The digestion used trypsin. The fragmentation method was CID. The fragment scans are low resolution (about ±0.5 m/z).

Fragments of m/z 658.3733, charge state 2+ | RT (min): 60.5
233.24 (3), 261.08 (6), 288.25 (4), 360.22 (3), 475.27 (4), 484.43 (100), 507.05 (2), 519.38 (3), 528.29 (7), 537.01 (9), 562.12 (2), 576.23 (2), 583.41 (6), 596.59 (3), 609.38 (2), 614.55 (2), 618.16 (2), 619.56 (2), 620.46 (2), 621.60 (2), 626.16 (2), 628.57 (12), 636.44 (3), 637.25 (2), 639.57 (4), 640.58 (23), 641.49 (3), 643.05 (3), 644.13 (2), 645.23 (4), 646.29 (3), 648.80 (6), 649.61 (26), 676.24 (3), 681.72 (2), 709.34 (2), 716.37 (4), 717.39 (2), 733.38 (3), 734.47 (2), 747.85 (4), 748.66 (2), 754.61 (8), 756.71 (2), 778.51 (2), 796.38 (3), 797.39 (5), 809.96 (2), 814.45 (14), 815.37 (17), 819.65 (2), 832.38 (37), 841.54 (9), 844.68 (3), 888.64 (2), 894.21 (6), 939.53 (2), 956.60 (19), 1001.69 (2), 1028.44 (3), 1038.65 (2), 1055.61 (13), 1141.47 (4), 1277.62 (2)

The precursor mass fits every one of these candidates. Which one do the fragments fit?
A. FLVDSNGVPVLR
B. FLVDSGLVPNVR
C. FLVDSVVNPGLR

A fits best. Looking at matched b and y ions, we get 18 for A, 11 for B and 12 for C.

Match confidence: 99%
Matched peaks: 484.43: y_4; 832.38: b_8; 649.61: p-H2O^2+; 640.58: y_6; 956.60: y_9; 815.37: b_8-NH3; 814.45: b_8-H2O; 1055.61: y_10; 841.54: y_8; 754.61: y_7; 528.29: y_10^2+; 583.41: y_5; 261.08: b_2; 475.27: b_4; 288.25: y_2; 1141.47: b_11; 716.37: b_7-NH3; 233.24: a_2; 733.38: b_7; 360.22: b_3; 641.49: y_6 isotope; 1028.44: b_10; 676.24: b_6; 1038.65: y_10-NH3; 717.39: b_7-NH3 isotope